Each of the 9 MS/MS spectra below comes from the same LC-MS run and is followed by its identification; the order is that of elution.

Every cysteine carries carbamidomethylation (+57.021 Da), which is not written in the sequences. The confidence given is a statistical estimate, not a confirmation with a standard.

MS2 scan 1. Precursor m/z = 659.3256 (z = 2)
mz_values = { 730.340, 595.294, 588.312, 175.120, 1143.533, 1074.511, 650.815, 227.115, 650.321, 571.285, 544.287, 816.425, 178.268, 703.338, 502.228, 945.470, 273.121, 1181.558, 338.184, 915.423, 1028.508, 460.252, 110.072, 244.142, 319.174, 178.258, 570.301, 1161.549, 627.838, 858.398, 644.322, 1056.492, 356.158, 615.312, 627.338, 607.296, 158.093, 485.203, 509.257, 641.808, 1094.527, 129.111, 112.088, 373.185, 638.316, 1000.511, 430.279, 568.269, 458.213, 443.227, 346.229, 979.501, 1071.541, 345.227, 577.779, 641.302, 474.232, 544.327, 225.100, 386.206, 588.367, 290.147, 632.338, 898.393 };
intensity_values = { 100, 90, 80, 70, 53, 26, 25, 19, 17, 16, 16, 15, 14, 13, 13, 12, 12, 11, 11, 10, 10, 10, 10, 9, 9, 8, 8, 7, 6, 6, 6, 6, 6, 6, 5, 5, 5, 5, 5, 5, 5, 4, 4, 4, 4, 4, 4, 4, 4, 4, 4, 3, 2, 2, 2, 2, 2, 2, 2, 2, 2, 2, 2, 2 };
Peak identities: 175.120 (y1 +R) | 290.147 (y2 +D) | 460.252 (y4 +GL) | 588.312 (y5 +Q) | 703.338 (y6 +D) | 816.425 (y7 +L) | 945.470 (y8 +E) | 1074.511 (y9 +E) | 244.142 (b2 +SR) | 373.185 (b3 +E) | 502.228 (b4 +E) | 615.312 (b5 +L) | 730.340 (b6 +D) | 858.398 (b7 +Q) | 915.423 (b8 +G) | 458.213 (b8 2+) | 1028.508 (b9 +L) | 1143.533 (b10 +D) | 158.093 (y1-NH3) | 273.121 (y2-NH3) | 386.206 (y3-NH3) | 443.227 (y4-NH3) | 570.301 (y5-H2O) | 571.285 (y5-NH3) | 1056.492 (y9-H2O) | 607.296 (y10-NH3 2+) | 227.115 (b2-NH3) | 356.158 (b3-NH3) | 485.203 (b4-NH3) | 898.393 (b8-NH3) | 474.232 (a4) | 1000.511 (a9) | 650.321 (prec-H2O 2+) | 650.815 (prec-NH3 2+) | 112.088 (immonium R-NH3)
Rank 1: SREELDQGLDR (confidence 0.99)

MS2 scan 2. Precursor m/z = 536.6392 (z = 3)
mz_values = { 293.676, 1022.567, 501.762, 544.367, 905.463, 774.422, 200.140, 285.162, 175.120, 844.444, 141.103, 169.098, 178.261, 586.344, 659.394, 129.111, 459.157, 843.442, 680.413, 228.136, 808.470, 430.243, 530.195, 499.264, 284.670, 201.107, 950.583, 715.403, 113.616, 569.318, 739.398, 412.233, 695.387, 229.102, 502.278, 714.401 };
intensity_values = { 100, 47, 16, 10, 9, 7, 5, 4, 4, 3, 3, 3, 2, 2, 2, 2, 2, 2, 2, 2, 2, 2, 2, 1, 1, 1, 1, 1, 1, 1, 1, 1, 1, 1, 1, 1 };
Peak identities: 175.120 (y1 +R) | 586.344 (y5) | 293.676 (y5 2+) | 228.136 (b2 +IN) | 499.264 (b4 +DR) | 695.387 (b6 +PV) | 808.470 (b7 +L) | 1022.567 (b9 +VD) | 569.318 (y5-NH3) | 284.670 (y5-H2O 2+) | 285.162 (y5-NH3 2+) | 739.398 (y13-NH3 2+) | 200.140 (a2) | 412.233 (int PGTR)
Rank 1: INDRPVLVDPGTRR (confidence 0.90)

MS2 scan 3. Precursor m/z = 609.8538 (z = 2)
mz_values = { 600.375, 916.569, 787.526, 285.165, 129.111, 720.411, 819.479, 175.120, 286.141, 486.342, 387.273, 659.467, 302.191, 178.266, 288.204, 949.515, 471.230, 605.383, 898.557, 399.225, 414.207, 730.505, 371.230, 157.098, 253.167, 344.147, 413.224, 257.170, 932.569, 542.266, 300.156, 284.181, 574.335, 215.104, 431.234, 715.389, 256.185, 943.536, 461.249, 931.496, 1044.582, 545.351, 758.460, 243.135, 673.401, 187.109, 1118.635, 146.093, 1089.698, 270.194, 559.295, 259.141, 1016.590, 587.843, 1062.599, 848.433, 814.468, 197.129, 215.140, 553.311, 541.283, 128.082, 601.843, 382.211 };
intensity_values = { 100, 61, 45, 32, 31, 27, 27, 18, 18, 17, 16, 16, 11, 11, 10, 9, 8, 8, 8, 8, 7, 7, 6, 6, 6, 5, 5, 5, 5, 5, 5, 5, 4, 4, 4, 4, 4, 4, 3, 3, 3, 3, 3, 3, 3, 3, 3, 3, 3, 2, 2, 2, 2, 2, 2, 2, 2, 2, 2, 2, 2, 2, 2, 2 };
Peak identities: 175.120 (y1 +R) | 461.249 (y5) | 574.335 (y6 +L) | 673.401 (y7 +V) | 949.515 (y9 +EF) | 553.311 (y10 2+ +R) | 270.194 (b2 +LR) | 758.460 (b6) | 943.536 (b9 +GGA) | 1044.582 (b10 +T) | 259.141 (y2-NH3) | 931.496 (y9-H2O) | 253.167 (b2-NH3) | 382.211 (b3-NH3) | 1016.590 (a10)
Rank 1: LREFVLGGATR (confidence 0.90)

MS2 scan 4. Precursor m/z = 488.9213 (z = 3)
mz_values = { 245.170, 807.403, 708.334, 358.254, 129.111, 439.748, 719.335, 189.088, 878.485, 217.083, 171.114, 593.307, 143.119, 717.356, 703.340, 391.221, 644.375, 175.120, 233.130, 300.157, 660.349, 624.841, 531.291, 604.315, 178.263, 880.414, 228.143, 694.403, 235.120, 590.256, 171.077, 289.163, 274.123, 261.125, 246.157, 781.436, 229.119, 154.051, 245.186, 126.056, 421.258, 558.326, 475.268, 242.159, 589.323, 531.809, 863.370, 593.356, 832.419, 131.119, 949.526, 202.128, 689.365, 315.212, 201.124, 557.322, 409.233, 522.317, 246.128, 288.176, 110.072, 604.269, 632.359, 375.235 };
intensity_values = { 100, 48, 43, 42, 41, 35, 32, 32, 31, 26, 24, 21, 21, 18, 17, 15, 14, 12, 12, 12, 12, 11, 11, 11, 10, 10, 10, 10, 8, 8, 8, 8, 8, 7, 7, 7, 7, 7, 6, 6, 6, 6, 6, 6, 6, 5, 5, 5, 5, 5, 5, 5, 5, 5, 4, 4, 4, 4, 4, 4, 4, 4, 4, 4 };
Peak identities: 175.120 (y1 +R) | 289.163 (y2 +N) | 531.291 (y4 +IE) | 644.375 (y5 +L) | 781.436 (y6 +H) | 391.221 (y6 2+) | 878.485 (y7 +P) | 439.748 (y7 2+) | 949.526 (y8 +A) | 475.268 (y8 2+) | 531.809 (y9 2+ +L) | 589.323 (y10 2+ +D) | 624.841 (y11 2+ +A) | 689.365 (y12 2+ +E) | 217.083 (b2 +SE) | 189.088 (a2) | 300.157 (int ADL) | 110.072 (immonium H)
Rank 1: SEADLAPHLIENR (confidence 0.99)

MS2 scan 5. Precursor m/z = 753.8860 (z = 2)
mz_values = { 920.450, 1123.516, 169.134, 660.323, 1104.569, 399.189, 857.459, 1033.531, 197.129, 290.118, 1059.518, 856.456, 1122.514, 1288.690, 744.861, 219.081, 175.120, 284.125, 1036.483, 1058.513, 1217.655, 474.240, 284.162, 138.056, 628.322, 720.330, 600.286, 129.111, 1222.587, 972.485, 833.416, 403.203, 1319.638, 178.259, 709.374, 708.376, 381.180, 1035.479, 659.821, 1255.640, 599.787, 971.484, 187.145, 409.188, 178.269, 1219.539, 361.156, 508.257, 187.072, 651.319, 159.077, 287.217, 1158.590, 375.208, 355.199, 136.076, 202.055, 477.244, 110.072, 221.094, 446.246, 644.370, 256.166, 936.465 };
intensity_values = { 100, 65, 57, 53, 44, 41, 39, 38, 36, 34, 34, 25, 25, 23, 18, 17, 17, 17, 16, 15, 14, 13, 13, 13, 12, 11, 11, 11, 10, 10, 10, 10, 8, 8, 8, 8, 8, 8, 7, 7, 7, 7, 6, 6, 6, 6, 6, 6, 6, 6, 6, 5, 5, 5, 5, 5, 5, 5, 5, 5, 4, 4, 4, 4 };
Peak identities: 175.120 (y1 +R) | 477.244 (y4 +SQS) | 720.330 (y6 +NE) | 833.416 (y7 +L) | 920.450 (y8 +S) | 1033.531 (y9 +I) | 1104.569 (y10 +A) | 1217.655 (y11 +L) | 1288.690 (y12 +A) | 219.081 (b2 +AM[+15.9949]) | 290.118 (b3 +A) | 403.203 (b4 +L) | 474.240 (b5 +A) | 375.208 (a4) | 446.246 (a5) | 256.166 (int ALA)
Rank 1: AM[+15.9949]ALAISLNESQSR (confidence 0.99)
Probable second peptide in the scan: GEPVSDPDSIVSM[+15.9949]R/2 at m/z 752.85, with 187.072 (b2) | 284.125 (b3) | 409.188 (y3) | 508.257 (y4) | 708.376 (y6) | 1035.479 (y9) | 1122.514 (y10)

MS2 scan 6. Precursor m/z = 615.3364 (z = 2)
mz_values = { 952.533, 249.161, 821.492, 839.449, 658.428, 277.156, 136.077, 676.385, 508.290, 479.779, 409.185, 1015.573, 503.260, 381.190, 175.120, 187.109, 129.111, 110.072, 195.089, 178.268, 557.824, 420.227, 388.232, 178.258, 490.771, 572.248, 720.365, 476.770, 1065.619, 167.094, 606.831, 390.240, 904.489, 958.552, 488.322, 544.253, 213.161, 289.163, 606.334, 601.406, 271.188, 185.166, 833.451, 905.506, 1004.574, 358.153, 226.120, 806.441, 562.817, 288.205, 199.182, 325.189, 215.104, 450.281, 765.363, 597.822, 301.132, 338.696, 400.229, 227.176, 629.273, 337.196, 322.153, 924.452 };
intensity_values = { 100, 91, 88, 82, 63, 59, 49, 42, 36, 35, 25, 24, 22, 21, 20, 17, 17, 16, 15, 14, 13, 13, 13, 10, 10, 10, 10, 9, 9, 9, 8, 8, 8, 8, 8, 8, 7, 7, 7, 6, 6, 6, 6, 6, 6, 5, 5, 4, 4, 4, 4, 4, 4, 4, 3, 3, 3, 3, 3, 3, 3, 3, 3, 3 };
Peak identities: 175.120 (y1 +R) | 288.205 (y2 +I) | 488.322 (y4 +SI) | 601.406 (y5 +L) | 658.428 (y6 +G) | 821.492 (y7 +Y) | 958.552 (y8 +H) | 479.779 (y8 2+) | 1015.573 (y9 +G) | 508.290 (y9 2+) | 557.824 (y10 2+ +V) | 215.104 (b2 +DV) | 409.185 (b4 +GH) | 572.248 (b5 +Y) | 629.273 (b6 +G) | 187.109 (a2) | 381.190 (a4) | 544.253 (a5) | 606.334 (prec-H2O 2+) | 606.831 (prec-NH3 2+) | 358.153 (int GHY) | 110.072 (immonium H) | 136.077 (immonium Y)
Rank 1: DVGHYGLSIIR (confidence 0.99)

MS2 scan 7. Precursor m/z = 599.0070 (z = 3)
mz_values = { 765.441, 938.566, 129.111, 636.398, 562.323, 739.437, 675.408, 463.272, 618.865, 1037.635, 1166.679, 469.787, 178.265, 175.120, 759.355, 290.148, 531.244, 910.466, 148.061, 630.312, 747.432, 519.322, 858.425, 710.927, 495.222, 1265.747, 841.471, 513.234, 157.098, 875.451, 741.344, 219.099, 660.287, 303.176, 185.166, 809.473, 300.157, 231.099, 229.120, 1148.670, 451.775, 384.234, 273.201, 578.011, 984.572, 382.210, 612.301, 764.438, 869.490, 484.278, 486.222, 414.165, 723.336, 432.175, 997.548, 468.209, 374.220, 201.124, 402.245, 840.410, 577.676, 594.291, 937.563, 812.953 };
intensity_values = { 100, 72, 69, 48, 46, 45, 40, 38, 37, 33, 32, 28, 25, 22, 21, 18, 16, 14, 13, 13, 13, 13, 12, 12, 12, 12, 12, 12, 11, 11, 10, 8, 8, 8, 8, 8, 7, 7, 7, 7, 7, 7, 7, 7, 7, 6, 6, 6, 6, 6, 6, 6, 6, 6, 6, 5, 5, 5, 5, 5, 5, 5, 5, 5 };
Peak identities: 175.120 (y1 +R) | 484.278 (y9 2+) | 562.323 (y11 2+ +GV) | 618.865 (y12 2+ +L) | 675.408 (y13 2+ +L) | 710.927 (y14 2+ +A) | 739.437 (y15 2+ +G) | 812.953 (y16 2+ +M[+15.9949]) | 841.471 (y17 2+ +G) | 382.210 (b5-CH4SO) | 577.676 (prec-CH4SO 3+) | 578.011 (prec-CH4SO 3+ isotope)
Rank 1: LGM[+15.9949]GALLGVAQGSVRPPR (confidence 0.99)

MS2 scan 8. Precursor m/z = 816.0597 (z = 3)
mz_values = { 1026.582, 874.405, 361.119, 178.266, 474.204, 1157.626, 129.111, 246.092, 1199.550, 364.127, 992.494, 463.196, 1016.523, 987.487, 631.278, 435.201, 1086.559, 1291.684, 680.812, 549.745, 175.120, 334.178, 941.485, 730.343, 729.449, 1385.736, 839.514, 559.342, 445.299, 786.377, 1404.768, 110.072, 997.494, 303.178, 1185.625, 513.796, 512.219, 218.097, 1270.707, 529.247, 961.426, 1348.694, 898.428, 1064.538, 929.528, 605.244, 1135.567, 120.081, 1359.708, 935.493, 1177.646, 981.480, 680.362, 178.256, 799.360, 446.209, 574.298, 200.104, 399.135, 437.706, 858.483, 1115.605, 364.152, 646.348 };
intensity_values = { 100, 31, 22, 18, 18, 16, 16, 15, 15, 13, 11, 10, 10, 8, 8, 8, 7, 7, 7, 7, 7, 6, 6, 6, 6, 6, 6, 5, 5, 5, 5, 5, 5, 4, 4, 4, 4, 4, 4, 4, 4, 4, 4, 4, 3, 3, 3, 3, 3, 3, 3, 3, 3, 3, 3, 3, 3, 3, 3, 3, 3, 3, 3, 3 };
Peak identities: 175.120 (y1 +R) | 874.405 (y9) | 437.706 (y9 2+) | 987.487 (y10 +L) | 1086.559 (y11 +V) | 1185.625 (y12 +V) | 1348.694 (y13 +Y) | 992.494 (y19 2+) | 364.127 (b3 +[-17.0265]-QDH) | 463.196 (b4 +V) | 961.426 (b9) | 549.745 (b10 2+ +H) | 631.278 (b11 2+ +Y) | 680.812 (b12 2+ +V) | 730.343 (b13 2+ +V) | 435.201 (a4) | 110.072 (immonium H)
Rank 1: [-17.0265]-QDHVPQAAMHYVVLPGSASGENR (confidence 0.90)

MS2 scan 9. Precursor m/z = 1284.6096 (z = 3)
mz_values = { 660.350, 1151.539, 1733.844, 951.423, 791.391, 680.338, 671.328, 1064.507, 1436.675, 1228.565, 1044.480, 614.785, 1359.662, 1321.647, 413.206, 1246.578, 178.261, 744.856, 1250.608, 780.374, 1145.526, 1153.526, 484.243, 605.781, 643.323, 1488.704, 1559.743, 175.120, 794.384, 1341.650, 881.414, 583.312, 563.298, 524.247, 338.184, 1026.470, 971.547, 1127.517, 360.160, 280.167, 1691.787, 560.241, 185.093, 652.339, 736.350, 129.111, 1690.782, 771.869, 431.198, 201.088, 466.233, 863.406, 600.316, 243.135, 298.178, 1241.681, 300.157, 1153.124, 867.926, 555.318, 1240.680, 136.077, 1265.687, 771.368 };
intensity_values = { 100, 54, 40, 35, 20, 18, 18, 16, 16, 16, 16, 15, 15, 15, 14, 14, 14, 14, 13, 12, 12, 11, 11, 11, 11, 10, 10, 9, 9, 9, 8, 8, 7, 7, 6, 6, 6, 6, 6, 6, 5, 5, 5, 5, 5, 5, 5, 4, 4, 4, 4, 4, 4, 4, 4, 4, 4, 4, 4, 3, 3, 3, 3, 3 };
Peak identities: 175.120 (y1 +R) | 338.184 (y2 +Y) | 563.298 (y4 +PQ) | 660.350 (y5 +P) | 791.391 (y6 +M) | 951.423 (y7 +C) | 1064.507 (y8 +L) | 1151.539 (y9 +S) | 1250.608 (y10 +V) | 1321.647 (y11 +A) | 1436.675 (y12 +D) | 1733.844 (y15 +PSI) | 524.247 (b5) | 680.338 (b7 +GV) | 794.384 (b8 +N) | 881.414 (b9 +S) | 1044.480 (b10 +Y) | 1145.526 (b11 +T) | 1246.578 (b12 +T) | 1359.662 (b13 +I) | 1488.704 (b14 +E) | 744.856 (b14 2+) | 1559.743 (b15 +A) | 780.374 (b15 2+) | 1690.782 (b16 +M) | 643.323 (y5-NH3) | 863.406 (b9-H2O) | 1026.470 (b10-H2O) | 1127.517 (b11-H2O) | 1228.565 (b12-H2O) | 614.785 (b12-H2O 2+) | 1341.650 (b13-H2O) | 671.328 (b13-H2O 2+) | 771.368 (b15-H2O 2+) | 771.869 (b15-NH3 2+) | 185.093 (int PS) | 201.088 (int EA) | 243.135 (int IE) | 280.167 (int PSI-H2O) | 298.178 (int PSI) | 300.157 (int LDA) | 360.160 (int MLD) | 413.206 (int PSID) | 431.198 (int AMLD) | 484.243 (int PSIDA) | 583.312 (int PSIDAV) | 136.077 (immonium Y) | 1691.787 (b16 isotope)
Rank 1: HGTVEGVNSYTTIEAMLDAEPSIDAVSLCMPPQYR (confidence 0.99)

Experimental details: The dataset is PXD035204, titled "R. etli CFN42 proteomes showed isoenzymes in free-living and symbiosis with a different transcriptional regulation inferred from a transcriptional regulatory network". The sample is from Rhizobium etli CFN 42. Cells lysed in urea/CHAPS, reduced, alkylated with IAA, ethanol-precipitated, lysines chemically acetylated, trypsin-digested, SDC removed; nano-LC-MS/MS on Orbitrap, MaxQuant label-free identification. Protein digestion was performed with trypsin. Mass spectrometer LTQ, fragmentation HCD.